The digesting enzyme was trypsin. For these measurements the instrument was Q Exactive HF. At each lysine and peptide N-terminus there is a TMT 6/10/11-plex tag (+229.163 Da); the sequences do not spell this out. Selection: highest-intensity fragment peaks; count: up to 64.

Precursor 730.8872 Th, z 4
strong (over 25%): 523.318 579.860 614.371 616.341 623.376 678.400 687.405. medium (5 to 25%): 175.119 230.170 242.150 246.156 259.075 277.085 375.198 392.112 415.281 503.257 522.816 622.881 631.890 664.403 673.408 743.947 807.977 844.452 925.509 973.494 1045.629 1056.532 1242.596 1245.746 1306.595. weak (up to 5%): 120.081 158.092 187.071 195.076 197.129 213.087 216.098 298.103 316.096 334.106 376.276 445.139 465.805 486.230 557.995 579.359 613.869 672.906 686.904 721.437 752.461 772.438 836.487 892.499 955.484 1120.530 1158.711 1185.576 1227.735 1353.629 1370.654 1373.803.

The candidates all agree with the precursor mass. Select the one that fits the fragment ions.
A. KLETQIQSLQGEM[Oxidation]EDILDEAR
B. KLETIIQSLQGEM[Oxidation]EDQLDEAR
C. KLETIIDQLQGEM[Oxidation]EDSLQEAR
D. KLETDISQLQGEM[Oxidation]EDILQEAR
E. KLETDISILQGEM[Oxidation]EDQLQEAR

D, KLETDISQLQGEM[Oxidation]EDILQEAR. Matched b and y ions stand at 5 for A, 5 for B, 7 for C, 22 for D and 13 for E.

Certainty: confident, 99%
Matched peaks: 523.32 = b5++ | 687.41 = b8++ | 623.38 = b7++ | 678.40 = b8-H2O++ | 614.37 = b7-H2O++ | 579.86 = b6++ | 616.34 = y5 | 246.16 = y2 | 844.45 = y7 | 503.26 = y4 | 1242.60 = y11-CH4SO | 743.95 = b9++ | 973.49 = y8 | 175.12 = y1 | 1056.53 = y9-CH4SO | 375.20 = y3 | 1045.63 = b5 | 277.09 = internal EM[Oxidation] | 415.28 = b3++ | 807.98 = b10++ | 1245.75 = b7 | 392.11 = internal M[Oxidation]ED | 242.15 = internal QL | 259.08 = internal EM[Oxidation]-H2O | 1306.60 = y11 | 230.17 = tag ion | 1120.53 = y9 | 216.10 = internal SQ | 334.11 = internal GEM[Oxidation] | 1158.71 = b6 | 187.07 = internal GE | 465.81 = b4++ | 158.09 = y1-NH3 | 486.23 = y4-NH3 | 1373.80 = b8 | 1227.74 = b7-H2O | 955.48 = y8-H2O | 1185.58 = y10-CH4SO | 1370.65 = y12-CH4SO | 892.50 = b12-NH3++ | 836.49 = b11++ | 316.10 = internal GEM[Oxidation]-H2O